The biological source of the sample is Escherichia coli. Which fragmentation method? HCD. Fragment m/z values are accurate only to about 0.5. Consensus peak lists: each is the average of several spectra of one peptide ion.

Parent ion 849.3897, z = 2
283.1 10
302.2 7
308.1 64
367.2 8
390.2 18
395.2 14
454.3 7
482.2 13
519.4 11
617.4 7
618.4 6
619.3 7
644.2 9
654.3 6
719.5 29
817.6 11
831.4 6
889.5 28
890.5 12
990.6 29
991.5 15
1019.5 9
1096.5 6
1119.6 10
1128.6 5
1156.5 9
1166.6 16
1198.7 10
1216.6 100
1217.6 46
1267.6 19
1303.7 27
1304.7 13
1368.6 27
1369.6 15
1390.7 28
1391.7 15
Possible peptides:
* M[Oxidation]C[Carbamidomethyl]SSPETGLSLETAAK (prob. 99%)
Mods: oxidation on M1 and carbamidomethylation on C2
Elemental formula: C68H116N18O28S2
Calculated monoisotopic mass: 1696.7648 Da
Explained intensity: 74%
Bonds covered: 9 of 15
Organism: Escherichia coli
Order not shown by the fragments: M1-C2, G8-L9, S10-L11, T13-K16
Ion assignments:
1216.6: y12
308.1: b2
1217.6: y12 M+1
719.5: y7
990.6: y10
1390.7: y14
889.5: y9
1303.7: y13
390.2: y4
991.5: y10 M+1
1391.7: y14 M+1
395.2: b3
1304.7: y13 M+1
482.2: b4
890.5: y9 M+1
519.4: y5
1198.7: y12-H2O
1119.6: y11
367.2: a3
454.3: a4